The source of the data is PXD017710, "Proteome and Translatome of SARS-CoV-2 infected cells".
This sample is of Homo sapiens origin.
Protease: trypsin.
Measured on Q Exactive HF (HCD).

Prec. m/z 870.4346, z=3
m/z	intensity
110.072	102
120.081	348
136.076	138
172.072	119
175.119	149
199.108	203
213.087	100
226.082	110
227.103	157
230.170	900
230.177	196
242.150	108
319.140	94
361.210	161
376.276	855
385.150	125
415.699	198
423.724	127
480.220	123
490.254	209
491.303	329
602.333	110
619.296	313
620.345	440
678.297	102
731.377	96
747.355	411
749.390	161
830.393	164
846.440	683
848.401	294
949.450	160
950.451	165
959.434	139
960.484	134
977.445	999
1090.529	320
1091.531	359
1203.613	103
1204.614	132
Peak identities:
- y1, 376.276
- y2, 491.303
- y3, 620.345
- y4, 749.390
- y5, 846.440
- y5++, 423.724
- y6, 960.484
- b1, 361.210
- b2, 490.254
- b3, 619.296
- b4, 747.355
- b5, 848.401
- b6, 977.445
- b7, 1090.529
- b8, 1203.613
- y3-H2O, 602.333
- y4-H2O, 731.377
- b5-H2O, 830.393
- b6-H2O, 959.434
- a6, 949.450
- NG internal, 172.072
- PE-CO internal, 199.108
- PE internal, 227.103
- LQ internal, 242.150
- NGF internal, 319.140
- imm F, 120.081
- whole tag, 230.170
- a6 13C, 950.451
- b7 13C, 1091.531
- b8 13C, 1204.614
Suggested sequence: [TMT6plex]-MEEQTEILQNGFNPEEDK[TMT6plex] - firm
PTMs: a TMT 6/10/11-plex tag on the N-terminus and a TMT 6/10/11-plex tag on K18 | Intensity explained: 87% | Bond coverage: 14 of 17 | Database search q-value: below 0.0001 | From protein: Nucleolar protein 11 (NOL11, Q9H8H0) | Position in protein: 539-556